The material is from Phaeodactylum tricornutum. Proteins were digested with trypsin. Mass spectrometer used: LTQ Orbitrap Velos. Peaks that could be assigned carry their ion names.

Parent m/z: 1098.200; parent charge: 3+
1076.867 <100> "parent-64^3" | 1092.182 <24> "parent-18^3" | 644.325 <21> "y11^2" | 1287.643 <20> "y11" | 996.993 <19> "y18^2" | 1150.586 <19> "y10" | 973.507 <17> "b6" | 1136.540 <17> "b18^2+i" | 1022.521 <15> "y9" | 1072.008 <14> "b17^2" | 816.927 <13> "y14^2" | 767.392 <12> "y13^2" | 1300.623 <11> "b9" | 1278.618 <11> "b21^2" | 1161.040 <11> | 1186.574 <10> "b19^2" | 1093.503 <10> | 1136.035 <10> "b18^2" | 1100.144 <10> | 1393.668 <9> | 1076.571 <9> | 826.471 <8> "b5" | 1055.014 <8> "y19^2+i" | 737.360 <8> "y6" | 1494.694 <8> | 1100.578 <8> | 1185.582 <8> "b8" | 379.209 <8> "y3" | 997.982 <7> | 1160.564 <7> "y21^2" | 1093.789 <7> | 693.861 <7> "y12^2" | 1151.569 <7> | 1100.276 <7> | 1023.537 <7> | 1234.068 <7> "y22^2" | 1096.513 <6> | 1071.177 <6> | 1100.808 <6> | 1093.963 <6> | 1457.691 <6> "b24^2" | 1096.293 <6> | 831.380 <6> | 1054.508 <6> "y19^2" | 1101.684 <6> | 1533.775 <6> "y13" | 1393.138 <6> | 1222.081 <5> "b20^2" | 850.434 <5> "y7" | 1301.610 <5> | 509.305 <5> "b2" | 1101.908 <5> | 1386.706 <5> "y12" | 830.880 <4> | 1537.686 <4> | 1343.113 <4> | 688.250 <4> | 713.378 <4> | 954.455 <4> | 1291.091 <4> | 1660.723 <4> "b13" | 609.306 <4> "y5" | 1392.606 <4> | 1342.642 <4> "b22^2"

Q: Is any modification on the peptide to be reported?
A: Yes, list an iTRAQ 8-plex tag on the N-terminus and oxidation on M6.

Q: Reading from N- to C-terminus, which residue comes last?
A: R, that is, arginine.

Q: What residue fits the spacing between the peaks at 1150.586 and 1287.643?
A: The two peaks differ by 137.057; this matches histidine (H), residue mass 137.059.

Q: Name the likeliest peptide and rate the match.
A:
  [iTRAQ8plex]-GFGFIM[Oxidation]PDDGSTDVFVHQTAIQTEGFR (99%)